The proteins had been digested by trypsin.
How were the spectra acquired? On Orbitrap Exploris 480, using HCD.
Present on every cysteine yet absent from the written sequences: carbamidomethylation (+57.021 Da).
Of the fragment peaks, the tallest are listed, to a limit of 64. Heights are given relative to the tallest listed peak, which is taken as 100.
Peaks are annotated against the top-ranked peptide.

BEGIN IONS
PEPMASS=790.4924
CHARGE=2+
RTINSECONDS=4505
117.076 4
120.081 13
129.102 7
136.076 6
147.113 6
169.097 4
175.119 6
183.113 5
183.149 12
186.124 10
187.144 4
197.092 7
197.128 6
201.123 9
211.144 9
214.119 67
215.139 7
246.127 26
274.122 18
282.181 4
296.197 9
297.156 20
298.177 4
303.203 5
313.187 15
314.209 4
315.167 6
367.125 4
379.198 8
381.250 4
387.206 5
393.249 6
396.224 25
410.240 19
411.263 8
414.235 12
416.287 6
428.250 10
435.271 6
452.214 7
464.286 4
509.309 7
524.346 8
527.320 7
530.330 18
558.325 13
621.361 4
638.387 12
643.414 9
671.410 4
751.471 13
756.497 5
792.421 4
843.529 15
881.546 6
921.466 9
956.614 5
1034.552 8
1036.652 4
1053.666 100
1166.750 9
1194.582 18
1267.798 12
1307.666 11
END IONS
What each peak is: y1 147.113, y3 303.203, y4 416.287, y5 530.330, y6 643.414, y7 756.497, y8 843.529, y9 956.614, y10 1053.666, y11 1166.750, y12 1267.798, b2 214.119, b3 313.187, b4 414.235, b5 527.320, y1-H2O 129.102, b2-NH3 197.092, b4-H2O 396.224, b5-H2O 509.309, a2 186.124, int. VT-H2O 183.113, int. LP-CO 183.149, int. TL-CO 187.144, int. TL-H2O 197.128, int. VT 201.123, int. LP 211.144, int. TL 215.139, int. VTL-H2O 296.197, int. NVT-H2O 297.156, int. PIS 298.177, int. VTL 314.209, int. NVT 315.167, int. VTLP 411.263, int. NVTL 428.250, int. PISLI 524.346, int. PISLIN 638.387
Proposed sequence: VNVTLPISLINIGVK
Estimated confidence: secure
Modified residues: none
Calculated mass: 1578.9709 Da
Precursor error: -0.4 ppm
Matched intensity: 67%
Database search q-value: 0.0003
Neutral mass: 1578.970 Da
Order taken from the database: V1-N2, G13-V14